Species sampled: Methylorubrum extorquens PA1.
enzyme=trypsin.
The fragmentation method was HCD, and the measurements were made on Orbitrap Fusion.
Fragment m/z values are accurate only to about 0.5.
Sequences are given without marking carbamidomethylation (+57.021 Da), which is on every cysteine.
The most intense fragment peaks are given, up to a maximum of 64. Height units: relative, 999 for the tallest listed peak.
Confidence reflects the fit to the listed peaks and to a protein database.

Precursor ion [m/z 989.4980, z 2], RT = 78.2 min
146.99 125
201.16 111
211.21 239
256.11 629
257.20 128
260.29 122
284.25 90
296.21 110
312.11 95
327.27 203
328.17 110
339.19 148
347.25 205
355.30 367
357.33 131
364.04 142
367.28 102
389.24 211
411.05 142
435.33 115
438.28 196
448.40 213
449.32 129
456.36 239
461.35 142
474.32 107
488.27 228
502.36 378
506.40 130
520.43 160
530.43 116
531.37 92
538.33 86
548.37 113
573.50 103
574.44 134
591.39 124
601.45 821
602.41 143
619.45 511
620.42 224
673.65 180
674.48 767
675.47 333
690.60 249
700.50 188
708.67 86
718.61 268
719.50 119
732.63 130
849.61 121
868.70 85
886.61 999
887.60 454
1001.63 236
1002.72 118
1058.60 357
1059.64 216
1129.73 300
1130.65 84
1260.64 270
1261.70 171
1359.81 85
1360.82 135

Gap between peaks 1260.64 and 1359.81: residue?
The gap is 99.17, which matches valine (V), residue mass 99.07.

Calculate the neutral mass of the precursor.
Evaluating 2 × (m/z − 1.00728) gives 1976.981 Da.

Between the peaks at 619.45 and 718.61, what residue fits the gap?
Gap: 99.16 | Match: valine (V) | Residue mass: 99.07

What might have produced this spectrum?
AALVTYVMAGDPDPETSLK
Probability: 99%

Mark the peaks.
256.11  b3
260.29  y2
327.27  a4
347.25  y3
355.30  b4
438.28  b5-H2O
448.40  y4
456.36  b5
591.39  a6
601.45  b6-H2O
602.41  b6-H2O isotope
619.45  b6
620.42  b6 isotope
674.48  y6
675.47  y6 isotope
690.60  a7
700.50  b7-H2O
718.61  b7
719.50  b7 isotope
849.61  b8
886.61  y8
887.60  y8 isotope
1001.63  y9
1002.72  y9 isotope
1058.60  y10
1059.64  y10 isotope
1129.73  y11
1130.65  y11 isotope
1260.64  y12
1261.70  y12 isotope
1359.81  y13

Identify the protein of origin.
Tryptophan synthase alpha chain (trpA, A9VWE9), residues 18 to 36.

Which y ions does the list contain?
y2, y3, y4, y6, y8, y9, y10, y11, y12 and y13.

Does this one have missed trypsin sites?
Missed cleavages: none.